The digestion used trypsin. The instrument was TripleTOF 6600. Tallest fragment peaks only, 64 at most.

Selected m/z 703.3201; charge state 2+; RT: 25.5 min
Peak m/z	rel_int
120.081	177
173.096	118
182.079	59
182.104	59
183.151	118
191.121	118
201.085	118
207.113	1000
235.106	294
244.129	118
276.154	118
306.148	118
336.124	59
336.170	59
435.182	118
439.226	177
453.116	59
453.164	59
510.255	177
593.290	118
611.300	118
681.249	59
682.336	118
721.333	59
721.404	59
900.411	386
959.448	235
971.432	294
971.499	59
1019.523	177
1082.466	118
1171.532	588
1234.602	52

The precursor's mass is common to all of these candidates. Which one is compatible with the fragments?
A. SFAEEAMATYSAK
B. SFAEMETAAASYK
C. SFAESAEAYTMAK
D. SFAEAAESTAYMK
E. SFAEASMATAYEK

E, which is SFAEASMATAYEK. Tally of matched b and y ions: 5 for A, 5 for B, 5 for C, 6 for D and 11 for E.

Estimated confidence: 99%
Peak assignments: Imm-F at 120.081; internal-AE at 201.085; a2 at 207.113; b2 at 235.106; internal-ATA at 244.129; y2 at 276.154; b3 at 306.148; b4 at 435.182; y3 at 439.226; y4 at 510.255; y5-H2O at 593.290; y5 at 611.300; y6 at 682.336; y8 at 900.411; y9 at 971.432; y10-H2O at 1082.466; y11 at 1171.532